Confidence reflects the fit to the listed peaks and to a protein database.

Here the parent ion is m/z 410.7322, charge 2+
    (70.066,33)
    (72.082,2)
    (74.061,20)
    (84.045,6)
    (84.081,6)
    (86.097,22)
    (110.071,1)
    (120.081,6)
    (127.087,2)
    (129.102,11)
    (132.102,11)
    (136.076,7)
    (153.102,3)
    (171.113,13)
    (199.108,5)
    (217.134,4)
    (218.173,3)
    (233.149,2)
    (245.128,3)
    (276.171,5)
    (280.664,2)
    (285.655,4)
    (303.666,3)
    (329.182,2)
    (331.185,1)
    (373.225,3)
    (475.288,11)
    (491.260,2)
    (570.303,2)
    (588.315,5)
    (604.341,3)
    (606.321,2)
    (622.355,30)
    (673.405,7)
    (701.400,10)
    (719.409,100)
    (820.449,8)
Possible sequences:
1. TPFKGGTL - 99%
PTMs: none
Formula: C38H61N9O11
Explained intensity: 83%
Species: Homo sapiens
Precursor neutral mass: 819.450 Da
Fragment annotation: immonium P at 70.066 | a1 at 74.061 | immonium K-NH3 at 84.081 | immonium L/I at 86.097 | immonium F at 120.081 | y1 at 132.102 | a2 at 171.113 | b2 at 199.108 | internal PF-CO at 217.134 | y2 at 233.149 | internal PF at 245.128 | internal FK at 276.171 | b6-H2O 2+ at 285.655 | y4-H2O at 329.182 | internal PFK at 373.225 | y5 at 475.288 | b6-H2O at 570.303 | b6 at 588.315 | y6-H2O at 604.341 | y6 at 622.355 | y7-H2O at 701.400 | y7 at 719.409

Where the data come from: The biological source of the sample is Homo sapiens. The study maps the MHC class I immunopeptidome of human melanoma to identify tumor antigens for immunotherapy. HLA class I-bound peptides were immunopurified and sequenced by LC-MS/MS, and the peptides were identified against sample-specific databases built from RNA-sequencing. The deposited runs come from several melanoma samples (cell lines or tumor tissues), each injected once or twice, with no treatment groups. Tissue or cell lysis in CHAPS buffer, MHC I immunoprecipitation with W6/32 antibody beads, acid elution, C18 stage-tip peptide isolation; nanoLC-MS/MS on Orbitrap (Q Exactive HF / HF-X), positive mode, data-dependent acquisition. Sample details: extract: MHC class I immunoprecipitated peptides. These peptides were analyzed without prior protease digestion.